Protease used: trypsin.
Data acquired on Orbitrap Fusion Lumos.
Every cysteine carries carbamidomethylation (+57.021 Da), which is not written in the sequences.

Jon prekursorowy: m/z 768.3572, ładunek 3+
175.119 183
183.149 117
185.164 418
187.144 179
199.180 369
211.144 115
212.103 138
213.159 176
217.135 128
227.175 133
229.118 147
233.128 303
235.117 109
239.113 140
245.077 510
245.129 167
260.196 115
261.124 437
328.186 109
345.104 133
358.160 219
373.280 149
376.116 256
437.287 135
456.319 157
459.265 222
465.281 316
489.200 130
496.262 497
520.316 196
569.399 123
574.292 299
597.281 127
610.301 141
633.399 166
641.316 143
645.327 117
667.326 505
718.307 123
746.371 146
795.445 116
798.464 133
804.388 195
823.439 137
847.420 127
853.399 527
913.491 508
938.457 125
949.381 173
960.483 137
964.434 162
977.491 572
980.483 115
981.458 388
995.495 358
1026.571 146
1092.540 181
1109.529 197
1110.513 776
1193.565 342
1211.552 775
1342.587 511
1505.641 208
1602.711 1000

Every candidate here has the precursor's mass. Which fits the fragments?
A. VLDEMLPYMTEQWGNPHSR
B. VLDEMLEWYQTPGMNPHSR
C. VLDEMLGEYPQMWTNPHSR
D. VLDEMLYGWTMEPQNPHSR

Candidate A. Matching b and y ions: 14 for A, 6 for B, 6 for C and 6 for D.

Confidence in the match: 99%
Interpreted peaks:
y1 +R: 175.12
y4 +PHS: 496.26
y5 +N: 610.30
y6 +G: 667.33
y7 +W: 853.40
y8 +Q: 981.46
y9 +E: 1110.51
y10 +T: 1211.55
y11 +M: 1342.59
y12 +Y: 1505.64
y13 +P: 1602.71
b2 +VL: 213.16
b3 +D: 328.19
b10: 1193.57
y2-NH3: 245.13
y8-NH3: 964.43
y10-H2O²⁺: 597.28
a2: 185.16
internal-LP-CO: 183.15
internal-LP: 211.14
internal-NP: 212.10
internal-LD: 229.12
internal-PY-CO: 233.13
internal-PH: 235.12
internal-DE: 245.08
internal-PY: 261.12
internal-LDE: 358.16
internal-DEM: 376.12
internal-LDEM: 489.20